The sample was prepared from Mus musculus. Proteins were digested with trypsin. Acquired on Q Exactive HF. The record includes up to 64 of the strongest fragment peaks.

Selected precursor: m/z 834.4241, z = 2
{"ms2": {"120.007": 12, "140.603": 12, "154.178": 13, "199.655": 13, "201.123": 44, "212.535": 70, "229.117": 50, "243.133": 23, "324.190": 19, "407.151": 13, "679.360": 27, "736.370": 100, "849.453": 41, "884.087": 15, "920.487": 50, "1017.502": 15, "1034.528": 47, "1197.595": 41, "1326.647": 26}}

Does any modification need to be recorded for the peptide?
Yes. To be listed: acetylation on K11.

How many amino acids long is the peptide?
Number of residues: 14.

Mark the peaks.
201.123 a2+ | 229.117 b2+ | 243.133 int. LE | 324.190 b3-H2O+ | 407.151 int. EYN | 679.360 y5+ | 736.370 y6+ | 849.453 y7+ | 920.487 y8+ | 1017.502 y9-NH3+ | 1034.528 y9+ | 1197.595 y10+ | 1326.647 y11+

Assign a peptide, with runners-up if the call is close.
{"EVLEYNALGGK[+42.0106]YNR": 0.99}